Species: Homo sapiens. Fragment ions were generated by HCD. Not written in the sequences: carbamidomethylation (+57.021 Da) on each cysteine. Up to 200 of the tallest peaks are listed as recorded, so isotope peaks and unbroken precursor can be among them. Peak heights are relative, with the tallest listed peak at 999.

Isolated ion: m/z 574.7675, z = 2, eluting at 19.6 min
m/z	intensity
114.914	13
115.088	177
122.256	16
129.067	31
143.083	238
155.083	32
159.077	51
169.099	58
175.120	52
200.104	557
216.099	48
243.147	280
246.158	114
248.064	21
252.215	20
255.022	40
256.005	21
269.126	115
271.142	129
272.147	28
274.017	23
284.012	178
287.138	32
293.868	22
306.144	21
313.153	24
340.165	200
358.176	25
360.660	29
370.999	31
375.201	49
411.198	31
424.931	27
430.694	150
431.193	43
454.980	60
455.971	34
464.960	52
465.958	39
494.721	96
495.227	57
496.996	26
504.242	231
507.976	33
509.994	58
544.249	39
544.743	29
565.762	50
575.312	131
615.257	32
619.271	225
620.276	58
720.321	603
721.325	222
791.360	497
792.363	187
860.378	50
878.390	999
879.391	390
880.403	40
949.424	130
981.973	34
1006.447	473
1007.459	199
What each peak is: 175.120 -> y1, 246.158 -> y2, 375.201 -> y3, 504.242 -> y4, 619.271 -> y5, 720.321 -> y6, 360.660 -> y6++, 791.360 -> y7, 878.390 -> y8, 949.424 -> y9, 1006.447 -> y10, 143.083 -> b2, 200.104 -> b3, 271.142 -> b4, 358.176 -> b5, 860.378 -> y8-H2O, 430.694 -> y8-H2O++, 494.721 -> y10-H2O++, 340.165 -> b5-H2O, 411.198 -> b6-H2O, 115.088 -> a2, 243.147 -> a4, 565.762 -> parent-H2O++, 129.067 -> internal AG, 159.077 -> internal AS, 216.099 -> internal GAS, 287.138 -> internal AGAS, 272.147 -> b4 M+1, 431.193 -> y8-H2O++ M+1, 495.227 -> y10-H2O++ M+1, 620.276 -> y5 M+1, 721.325 -> y6 M+1, 792.363 -> y7 M+1, 879.391 -> y8 M+1, 1007.459 -> y10 M+1
Hits:
1. AAGASATDEEAR [confident]
Calculated monoisotopic mass: 1147.5105 Da | Precursor mass error: +8.6 ppm | Explained intensity: 84% | Backbone bonds with an ion: 10 of 11 | From protein: Ubiquitin-associated domain-containing protein 1 (UBAC1, Q9BSL1) | Position in protein: 260-271 | Precursor neutral mass: 1147.520 Da